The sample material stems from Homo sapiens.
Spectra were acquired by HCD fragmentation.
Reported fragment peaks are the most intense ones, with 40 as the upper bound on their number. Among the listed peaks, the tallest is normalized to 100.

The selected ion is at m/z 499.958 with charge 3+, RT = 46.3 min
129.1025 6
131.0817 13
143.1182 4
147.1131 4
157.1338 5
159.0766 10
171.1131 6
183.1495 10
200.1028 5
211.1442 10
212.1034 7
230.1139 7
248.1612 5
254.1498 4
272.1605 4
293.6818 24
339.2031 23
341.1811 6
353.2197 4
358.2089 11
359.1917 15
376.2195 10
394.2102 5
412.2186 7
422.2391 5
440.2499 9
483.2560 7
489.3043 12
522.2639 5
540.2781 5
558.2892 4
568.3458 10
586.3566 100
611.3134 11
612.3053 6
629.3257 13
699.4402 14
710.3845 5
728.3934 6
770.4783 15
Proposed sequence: SAAQSLAVALPLQTK (secure)
Calculated mass: 1496.8562 Da
Fragment matches:
129.1025 6 y1-H2O
131.0817 13 a2
143.1182 4 int AV-CO
147.1131 4 y1
157.1338 5 unassigned
159.0766 10 b2
171.1131 6 int AV
183.1495 10 int LP-CO
200.1028 5 int AQ
211.1442 10 int LP
212.1034 7 b3-H2O
230.1139 7 b3
248.1612 5 y2
254.1498 4 int SLA-H2O
272.1605 4 int SLA
293.6818 24 y5(2+)
339.2031 23 int PLQ
341.1811 6 unassigned
353.2197 4 unassigned
358.2089 11 y3-H2O
359.1917 15 y3-NH3
376.2195 10 y3
394.2102 5 unassigned
412.2186 7 unassigned
422.2391 5 unassigned
440.2499 9 int PLQT
483.2560 7 unassigned
489.3043 12 y4
522.2639 5 unassigned
540.2781 5 b6-H2O
558.2892 4 b6
568.3458 10 y5-H2O
586.3566 100 y5
611.3134 11 b7-H2O
612.3053 6 b7-NH3
629.3257 13 b7
699.4402 14 y6
710.3845 5 b8-H2O
728.3934 6 b8
770.4783 15 y7